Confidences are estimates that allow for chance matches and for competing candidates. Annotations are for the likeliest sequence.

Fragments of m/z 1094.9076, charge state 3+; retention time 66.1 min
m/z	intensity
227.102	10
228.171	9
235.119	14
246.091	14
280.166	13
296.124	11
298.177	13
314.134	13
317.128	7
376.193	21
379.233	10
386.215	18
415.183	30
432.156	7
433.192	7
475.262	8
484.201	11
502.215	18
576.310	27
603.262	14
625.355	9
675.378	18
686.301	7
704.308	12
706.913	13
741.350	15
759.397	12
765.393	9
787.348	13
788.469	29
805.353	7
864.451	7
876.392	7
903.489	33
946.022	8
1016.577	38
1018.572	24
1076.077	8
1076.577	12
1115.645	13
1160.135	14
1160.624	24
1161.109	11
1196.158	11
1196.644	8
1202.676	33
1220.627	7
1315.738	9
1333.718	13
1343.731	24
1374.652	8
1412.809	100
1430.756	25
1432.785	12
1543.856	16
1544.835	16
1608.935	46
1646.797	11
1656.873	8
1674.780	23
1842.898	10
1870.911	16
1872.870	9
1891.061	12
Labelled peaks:
246.09  b2+
280.17  PLS-H2O internal
298.18  PLS internal
317.13  b3+
376.19  y4+
386.22  RGTA internal
432.16  b4+
475.26  y5+
576.31  y6+
625.36  PLSVLD internal
675.38  y7+
706.91  y14++
788.47  y8+
903.49  y9+
1016.58  y10+
1115.65  y11+
1202.68  y12+
1412.81  y14+
1608.94  y16+
1674.78  b17+
1842.90  a19+
1870.91  b19+
1891.06  y20-H2O+
Candidate sequences:
1. MNADTVDEIRGTAAGTAPVPLSVLDLVTVGSGR | 99%
Modifications: none | Calculated monoisotopic mass: 3281.6926 Da | Matched intensity: 50% | Backbone bonds with an ion: 14 of 32 | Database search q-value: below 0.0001 | Observed mass: 3281.701 Da

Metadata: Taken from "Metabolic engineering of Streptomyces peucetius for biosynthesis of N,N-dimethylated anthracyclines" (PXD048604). The sample is from Streptomyces peucetius subsp. caesius. Enzyme: trypsin. Run on Q Exactive HF, fragmented with HCD.